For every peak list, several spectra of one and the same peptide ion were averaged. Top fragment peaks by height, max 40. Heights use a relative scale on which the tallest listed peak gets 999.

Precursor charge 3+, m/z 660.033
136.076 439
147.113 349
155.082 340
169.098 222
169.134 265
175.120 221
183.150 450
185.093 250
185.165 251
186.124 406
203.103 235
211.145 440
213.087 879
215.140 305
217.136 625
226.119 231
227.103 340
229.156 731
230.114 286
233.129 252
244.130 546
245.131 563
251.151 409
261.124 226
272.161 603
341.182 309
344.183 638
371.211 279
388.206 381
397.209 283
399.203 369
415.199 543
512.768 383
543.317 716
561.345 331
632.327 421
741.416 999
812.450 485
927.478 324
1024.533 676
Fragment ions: y1 = 147.113; y2-NH3 = 229.156; b3 = 272.161; y7^2 = 371.211; int(PEAV) = 397.209; y10^2 = 512.768; y5 = 543.317; y7 = 741.416; y8 = 812.450; y9 = 927.478; y10 = 1024.533
Candidate peptides:
- TGILLANLGTPDAPTPEAVK - good, 90%
PTMs: none | Monoisotopic mass: 1977.0783 Da | Share of listed intensity explained: 34% | From protein: Ferrochelatase (hemH, P23871) | Position in protein: 6-25 | Species: Escherichia coli | Residues the ladder does not order: T1-I3, L4-T10, P14-T15, P16-V19

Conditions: Origin (species): Escherichia coli. Precursors were fragmented using HCD.